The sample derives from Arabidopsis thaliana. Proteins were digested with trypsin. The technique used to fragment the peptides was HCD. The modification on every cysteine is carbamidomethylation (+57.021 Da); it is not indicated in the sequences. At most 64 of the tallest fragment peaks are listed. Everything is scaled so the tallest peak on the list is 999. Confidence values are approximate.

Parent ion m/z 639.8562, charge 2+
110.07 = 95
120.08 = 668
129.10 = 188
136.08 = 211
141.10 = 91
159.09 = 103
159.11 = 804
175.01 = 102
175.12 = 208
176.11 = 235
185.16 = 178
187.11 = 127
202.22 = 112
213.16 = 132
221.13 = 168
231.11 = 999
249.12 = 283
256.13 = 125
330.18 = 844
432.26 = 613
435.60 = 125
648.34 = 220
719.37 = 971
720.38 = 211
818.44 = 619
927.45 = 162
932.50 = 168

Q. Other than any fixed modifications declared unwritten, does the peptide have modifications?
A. No modifications to list.

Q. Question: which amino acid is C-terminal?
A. Arginine (R).

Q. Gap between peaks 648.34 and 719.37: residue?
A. Observed 71.03, residue mass 71.04, matched to alanine (A).

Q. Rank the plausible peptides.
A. FTVLVATDVASR
Confidence in the match: very strong, 99%

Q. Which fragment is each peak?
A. y1 = 175.12, y4 = 432.26, y6 = 648.34, y7 = 719.37, y8 = 818.44, b2 = 249.12, b2-H2O = 231.11, b3-H2O = 330.18, a2 = 221.13, int(VL-CO) = 185.16, int(VL) = 213.16, Imm-F = 120.08